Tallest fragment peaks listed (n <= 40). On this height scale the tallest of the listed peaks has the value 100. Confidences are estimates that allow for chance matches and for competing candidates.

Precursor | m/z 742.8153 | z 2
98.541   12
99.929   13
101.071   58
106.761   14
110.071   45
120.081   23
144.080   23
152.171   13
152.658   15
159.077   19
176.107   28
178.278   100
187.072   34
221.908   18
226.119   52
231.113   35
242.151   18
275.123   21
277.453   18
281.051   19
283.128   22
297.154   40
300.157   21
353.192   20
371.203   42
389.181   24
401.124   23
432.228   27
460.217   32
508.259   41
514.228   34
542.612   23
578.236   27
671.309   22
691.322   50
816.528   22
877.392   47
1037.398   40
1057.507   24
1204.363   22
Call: FTAQC(cam)GEINC(cam)ER
How sure: 0.85
Molecular formula: C59H93N19O22S2 | Calculated mass: 1483.6184 Da | Share of listed intensity explained: 24% | Cleavages seen: 4 of 11 | Peptide ends: one end was not made by the enzyme | Order not shown by the fragments: F1-Q4, G6-E7, N9-R12
What each peak is: imm. Q (101.071), imm. F (120.081), b2-H2O (231.113), y4 (578.236), y5 (691.322), y7 (877.392), y8 (1037.398)

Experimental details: Sample species: Homo sapiens. Sample conditions: material: conditioned medium; strain: follower subpopulation. Protein digestion was performed with trypsin. Instrument: Thermo Orbitrap Fusion Lumos Tribrid (fragmentation by HCD).